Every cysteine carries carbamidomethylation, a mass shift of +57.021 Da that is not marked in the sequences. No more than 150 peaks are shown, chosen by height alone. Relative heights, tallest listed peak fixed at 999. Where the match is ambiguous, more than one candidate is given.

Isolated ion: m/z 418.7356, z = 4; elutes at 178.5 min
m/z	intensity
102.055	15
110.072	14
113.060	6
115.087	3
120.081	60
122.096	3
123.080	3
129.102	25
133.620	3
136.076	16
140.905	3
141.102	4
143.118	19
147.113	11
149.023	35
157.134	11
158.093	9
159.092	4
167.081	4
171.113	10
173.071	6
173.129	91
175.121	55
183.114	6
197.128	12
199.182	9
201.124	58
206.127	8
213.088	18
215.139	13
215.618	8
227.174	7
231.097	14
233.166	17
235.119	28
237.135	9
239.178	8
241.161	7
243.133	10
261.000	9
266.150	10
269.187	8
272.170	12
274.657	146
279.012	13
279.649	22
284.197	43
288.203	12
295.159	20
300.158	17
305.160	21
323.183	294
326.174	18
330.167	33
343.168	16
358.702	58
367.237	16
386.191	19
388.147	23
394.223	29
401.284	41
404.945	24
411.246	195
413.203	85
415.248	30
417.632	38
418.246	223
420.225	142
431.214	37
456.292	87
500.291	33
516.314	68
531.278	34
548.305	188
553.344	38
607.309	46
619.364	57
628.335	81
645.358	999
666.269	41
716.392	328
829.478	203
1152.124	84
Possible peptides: {"SLETLEGLLAPHHVR": 0.99}
Mods: none; Molecular formula: C74H122N22O22; Error: +1.7 ppm; Bond coverage: 10 of 14; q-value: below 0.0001; Observed mass: 1670.913 Da; Residues whose order the peaks leave open: S1-L2, L5-E6, G7-L8, H13-V14
Labelled peaks: y5 645.358; y6 716.392; y5^2 323.183; y7 829.478; y3 411.246; y4 548.305; y4^2 274.657; a2 173.129; b4-18 413.203; y5-17 628.335; b2 201.124; y6^2 358.702; y1 175.121; int. GLL 284.197; b4 431.214; y4-17 531.278; y9^2 500.291; b3 330.167; y7^2 415.248; y3-17 394.223; int. PH 235.119; int. GL-28 143.118; int. ET-18 213.088; int. LEG 300.158; immonium E 102.055; int. ET 231.097; immonium H 110.072; int. TL 215.139; int. TL-18 197.128; int. LE 243.133; int. GL 171.113; int. LL-28 199.182; y1-17 158.093; int. HV 237.135; y3^2 206.127; int. LL 227.174; b2-18 183.114

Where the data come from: Organisms in this study: Homo sapiens and Toxoplasma gondii RH. The peptides result from digestion with trypsin. Source instrument: Q Exactive HF.